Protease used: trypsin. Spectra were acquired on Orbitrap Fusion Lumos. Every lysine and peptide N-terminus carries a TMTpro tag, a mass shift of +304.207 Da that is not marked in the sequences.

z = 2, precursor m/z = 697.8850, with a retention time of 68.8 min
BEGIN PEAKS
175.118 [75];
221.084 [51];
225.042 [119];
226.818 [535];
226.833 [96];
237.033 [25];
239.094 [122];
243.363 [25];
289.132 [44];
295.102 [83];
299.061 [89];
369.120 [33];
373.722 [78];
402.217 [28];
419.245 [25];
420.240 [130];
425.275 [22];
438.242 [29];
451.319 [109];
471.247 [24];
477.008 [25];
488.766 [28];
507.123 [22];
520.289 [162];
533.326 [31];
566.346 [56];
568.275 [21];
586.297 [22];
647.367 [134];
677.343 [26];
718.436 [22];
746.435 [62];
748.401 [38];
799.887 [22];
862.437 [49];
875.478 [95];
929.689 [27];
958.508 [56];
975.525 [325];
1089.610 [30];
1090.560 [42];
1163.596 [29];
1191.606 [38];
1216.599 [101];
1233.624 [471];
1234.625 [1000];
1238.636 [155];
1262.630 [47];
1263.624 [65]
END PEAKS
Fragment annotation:
975.525 y8
520.289 y4
647.367 b3
420.240 b1
875.478 b5
175.118 y1
746.435 b4
958.508 b6-H2O
862.437 y7
289.132 y2-NH3
748.401 y6
533.326 b2
1089.610 b7
402.217 y3-NH3
419.245 y3
718.436 a4
Candidate: DINVETIMR
Certainty: near certain
Alternatives: nothing close
Mods: only the fixed ones
Calculated monoisotopic mass: 1393.7560 Da
Mass error: -0.4 ppm
Matched intensity: 26%
Cleavages seen: 8 of 8
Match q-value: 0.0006
Observed mass: 1393.755 Da
Order not fixed by the main ion series: none